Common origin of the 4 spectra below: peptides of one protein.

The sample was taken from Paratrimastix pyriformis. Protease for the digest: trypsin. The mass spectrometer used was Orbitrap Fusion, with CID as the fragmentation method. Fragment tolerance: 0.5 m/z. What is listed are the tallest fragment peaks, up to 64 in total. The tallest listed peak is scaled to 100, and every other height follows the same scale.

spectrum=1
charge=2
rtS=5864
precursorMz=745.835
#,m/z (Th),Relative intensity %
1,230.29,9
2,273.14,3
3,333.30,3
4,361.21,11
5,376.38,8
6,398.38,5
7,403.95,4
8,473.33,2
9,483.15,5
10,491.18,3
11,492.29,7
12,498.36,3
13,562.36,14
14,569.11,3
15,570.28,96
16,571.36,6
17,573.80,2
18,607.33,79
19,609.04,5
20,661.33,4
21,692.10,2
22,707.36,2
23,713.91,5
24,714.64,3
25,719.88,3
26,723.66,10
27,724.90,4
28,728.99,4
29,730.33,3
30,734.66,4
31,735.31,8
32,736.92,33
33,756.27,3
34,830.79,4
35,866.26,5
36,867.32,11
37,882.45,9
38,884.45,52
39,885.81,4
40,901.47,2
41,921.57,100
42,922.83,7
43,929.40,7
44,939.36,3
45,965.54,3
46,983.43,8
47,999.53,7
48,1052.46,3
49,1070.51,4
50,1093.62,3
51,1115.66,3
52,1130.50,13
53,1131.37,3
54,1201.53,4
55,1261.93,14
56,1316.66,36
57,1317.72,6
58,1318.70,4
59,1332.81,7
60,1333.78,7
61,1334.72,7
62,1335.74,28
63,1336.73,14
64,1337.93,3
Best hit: (tmt)-MMDQFTSMDR, very strong, 99%
Peak assignments:
ion	m/z
y2-NH3+	273.14
a1+	333.30
b1+	361.21
y4-NH3+	491.18
b2+	492.29
b3+	607.33
a4+	707.36
b4+	735.31
prec-H2O++	736.92
y7-NH3+	867.32
b5+	882.45
y7+	884.45
b6-H2O+	965.54
b6+	983.43
y8+	999.53
b7-H2O+	1052.46
b7+	1070.51
y9+	1130.50
y9+ iso1	1131.37
b8+	1201.53
b9+	1316.66
b9+ iso1	1317.72

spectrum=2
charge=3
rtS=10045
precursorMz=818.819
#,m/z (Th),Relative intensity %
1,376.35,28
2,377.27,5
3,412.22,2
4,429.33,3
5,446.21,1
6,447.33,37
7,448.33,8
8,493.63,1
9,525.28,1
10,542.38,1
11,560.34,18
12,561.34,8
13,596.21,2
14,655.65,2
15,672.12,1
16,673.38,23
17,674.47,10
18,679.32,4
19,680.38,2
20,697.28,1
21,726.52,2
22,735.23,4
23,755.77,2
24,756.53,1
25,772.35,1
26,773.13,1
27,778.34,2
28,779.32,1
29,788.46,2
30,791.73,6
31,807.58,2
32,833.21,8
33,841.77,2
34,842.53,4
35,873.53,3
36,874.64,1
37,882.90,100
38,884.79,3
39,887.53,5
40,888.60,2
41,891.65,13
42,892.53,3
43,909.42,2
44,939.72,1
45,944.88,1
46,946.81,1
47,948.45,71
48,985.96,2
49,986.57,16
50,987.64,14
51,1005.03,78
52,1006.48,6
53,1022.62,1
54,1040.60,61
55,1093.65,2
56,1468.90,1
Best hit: (tmt)-FAGPDAVVPAQDLATVLLAK(tmt), very strong, 99%
Peak assignments:
ion	m/z
y1+	376.35
b1+	377.27
y2-H2O+	429.33
y2+	447.33
y3+	560.34
y3+ iso1	561.34
y4+	673.38
y4+ iso1	674.47
y12++	735.23
b14++	791.73
b15-H2O++	833.21
y6+	873.53
y6+ iso1	874.64
b16-H2O++	882.90
b7+	887.53
b7+ iso1	888.60
b16++	891.65
b17++	948.45
b8+	986.57
b18++	1005.03
y12+	1468.90

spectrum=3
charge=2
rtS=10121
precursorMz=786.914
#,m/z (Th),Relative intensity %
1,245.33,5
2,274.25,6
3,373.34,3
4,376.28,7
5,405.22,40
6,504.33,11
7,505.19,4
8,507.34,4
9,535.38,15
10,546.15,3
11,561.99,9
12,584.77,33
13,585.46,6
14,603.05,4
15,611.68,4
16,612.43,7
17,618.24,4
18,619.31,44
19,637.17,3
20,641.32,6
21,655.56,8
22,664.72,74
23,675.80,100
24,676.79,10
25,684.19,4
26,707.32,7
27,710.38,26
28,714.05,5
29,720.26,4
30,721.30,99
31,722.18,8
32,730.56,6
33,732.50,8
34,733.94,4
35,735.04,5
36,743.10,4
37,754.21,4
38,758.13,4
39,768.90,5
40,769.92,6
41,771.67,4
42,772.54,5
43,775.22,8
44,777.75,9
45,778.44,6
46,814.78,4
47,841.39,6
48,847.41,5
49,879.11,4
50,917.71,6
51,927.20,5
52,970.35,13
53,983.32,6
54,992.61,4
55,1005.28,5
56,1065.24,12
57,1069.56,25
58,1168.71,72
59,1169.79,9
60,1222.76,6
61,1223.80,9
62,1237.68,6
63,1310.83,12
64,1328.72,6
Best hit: (tmt)-YFTEAEVVC(cam)LL, very strong, 99%
Peak assignments:
ion	m/z
y2+	245.33
y3+	405.22
y4+	504.33
y4+ iso1	505.19
b3+	641.32
y6+	732.50
prec-H2O++	777.75
b5+	841.39
b6+	970.35
b7+	1069.56
b8+	1168.71
b8+ iso1	1169.79
b9+	1328.72

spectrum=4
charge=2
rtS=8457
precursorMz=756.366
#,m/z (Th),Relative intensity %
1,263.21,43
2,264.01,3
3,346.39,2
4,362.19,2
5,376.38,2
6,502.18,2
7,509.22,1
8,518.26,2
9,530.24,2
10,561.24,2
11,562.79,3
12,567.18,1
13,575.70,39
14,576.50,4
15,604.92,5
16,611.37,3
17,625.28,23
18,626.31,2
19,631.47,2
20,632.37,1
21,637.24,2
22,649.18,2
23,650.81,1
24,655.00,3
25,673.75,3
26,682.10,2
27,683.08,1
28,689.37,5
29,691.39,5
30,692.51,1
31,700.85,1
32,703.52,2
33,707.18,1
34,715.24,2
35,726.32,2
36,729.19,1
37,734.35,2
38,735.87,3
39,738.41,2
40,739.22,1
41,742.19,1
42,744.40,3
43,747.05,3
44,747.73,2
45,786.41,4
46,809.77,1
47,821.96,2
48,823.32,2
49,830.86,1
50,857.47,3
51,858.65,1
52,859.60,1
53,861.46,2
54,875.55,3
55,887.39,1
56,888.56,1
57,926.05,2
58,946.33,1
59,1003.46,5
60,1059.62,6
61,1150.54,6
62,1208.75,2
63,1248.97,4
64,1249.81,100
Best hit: (tmt)-AEMQWQM(ox)VPF, very strong, 99%
Peak assignments:
ion	m/z
y2+	263.21
y3+	362.19
b3+	561.24
b8++	625.28
y5+	637.24
b4+	689.37
b5-H2O+	857.47
b5-H2O+ iso1	858.65
b5+	875.55
b6+	1003.46
b7+	1150.54
b8+	1249.81

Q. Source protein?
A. E3 ubiquitin-protein ligase HERC2 (PAPYR_6903, A0ABQ8UH86).